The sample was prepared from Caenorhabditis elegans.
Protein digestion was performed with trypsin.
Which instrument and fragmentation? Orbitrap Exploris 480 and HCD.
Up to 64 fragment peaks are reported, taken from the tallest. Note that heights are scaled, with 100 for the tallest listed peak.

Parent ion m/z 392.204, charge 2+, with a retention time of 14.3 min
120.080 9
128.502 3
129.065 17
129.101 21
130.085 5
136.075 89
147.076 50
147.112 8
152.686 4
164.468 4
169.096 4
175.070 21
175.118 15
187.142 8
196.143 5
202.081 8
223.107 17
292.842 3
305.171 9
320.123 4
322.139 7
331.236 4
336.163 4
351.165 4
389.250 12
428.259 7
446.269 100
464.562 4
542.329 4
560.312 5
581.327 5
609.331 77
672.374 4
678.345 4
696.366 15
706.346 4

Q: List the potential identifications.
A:
#1 SSYGTIR (confidence 0.99)

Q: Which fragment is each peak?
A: 136.08 = imm. Y; 147.08 = a_2; 175.07 = b_2; 175.12 = y_1; 305.17 = y_5(2+); 320.12 = b_3-18; 322.14 = int YGT; 389.25 = y_3; 428.26 = y_4-18; 446.27 = y_4; 609.33 = y_5; 678.35 = y_6-18; 696.37 = y_6

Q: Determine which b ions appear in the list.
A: b2.

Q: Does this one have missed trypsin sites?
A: It has none.

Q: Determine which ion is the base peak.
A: The ion y_4 accounts for m/z 446.269: the last 4 residues (GTIR), charge 1+.